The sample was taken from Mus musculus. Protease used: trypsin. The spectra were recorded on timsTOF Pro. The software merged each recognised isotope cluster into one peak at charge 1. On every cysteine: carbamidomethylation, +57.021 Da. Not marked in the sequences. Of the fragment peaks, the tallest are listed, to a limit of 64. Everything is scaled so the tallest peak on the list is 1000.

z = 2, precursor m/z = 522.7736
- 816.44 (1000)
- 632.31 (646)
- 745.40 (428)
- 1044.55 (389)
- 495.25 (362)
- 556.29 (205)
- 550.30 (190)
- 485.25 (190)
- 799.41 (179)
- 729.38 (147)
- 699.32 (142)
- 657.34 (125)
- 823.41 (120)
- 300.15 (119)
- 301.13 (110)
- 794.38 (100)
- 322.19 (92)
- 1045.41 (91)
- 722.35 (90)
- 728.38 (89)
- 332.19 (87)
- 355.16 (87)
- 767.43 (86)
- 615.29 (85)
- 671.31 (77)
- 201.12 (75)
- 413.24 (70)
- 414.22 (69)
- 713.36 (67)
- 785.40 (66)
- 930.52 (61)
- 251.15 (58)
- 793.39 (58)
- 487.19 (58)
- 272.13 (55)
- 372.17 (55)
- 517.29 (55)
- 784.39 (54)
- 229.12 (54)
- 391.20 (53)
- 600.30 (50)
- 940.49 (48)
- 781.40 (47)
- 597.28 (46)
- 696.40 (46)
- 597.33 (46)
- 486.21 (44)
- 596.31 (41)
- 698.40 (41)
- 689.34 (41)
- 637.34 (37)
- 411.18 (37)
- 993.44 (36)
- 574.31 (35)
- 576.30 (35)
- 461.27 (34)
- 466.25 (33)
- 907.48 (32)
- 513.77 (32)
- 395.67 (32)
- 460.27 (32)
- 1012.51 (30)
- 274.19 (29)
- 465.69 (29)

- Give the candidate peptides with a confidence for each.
  DIALHYANK (confidence 0.99)

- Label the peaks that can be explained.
  y7 at 816.44 | y5 at 632.31 | y6 at 745.40 | precursor at 1044.55 | y4 at 495.25 | b5 at 550.30 | internal ALHY at 485.25 | y7-NH3 at 799.41 | b3 at 300.15 | internal HY at 301.13 | internal ALH at 322.19 | y3 at 332.19 | y5-NH3 at 615.29 | a2 at 201.12 | b4 at 413.24 | internal LHY at 414.22 | b6 at 713.36 | internal LH at 251.15 | internal HYA at 372.17 | b7 at 784.39 | b2 at 229.12 | internal HYAN at 486.21 | precursor-H2O++ at 513.77

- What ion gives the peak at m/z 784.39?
  mz=784.39; ion=b7; description=the first 7 residues (DIALHYA), charge 1+

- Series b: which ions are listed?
  b2, b3, b4, b5, b6 and b7.

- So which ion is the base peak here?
  m/z 816.44 is identified as y7, representing the last 7 residues (ALHYANK), charge 1+.

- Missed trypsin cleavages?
  No missed sites.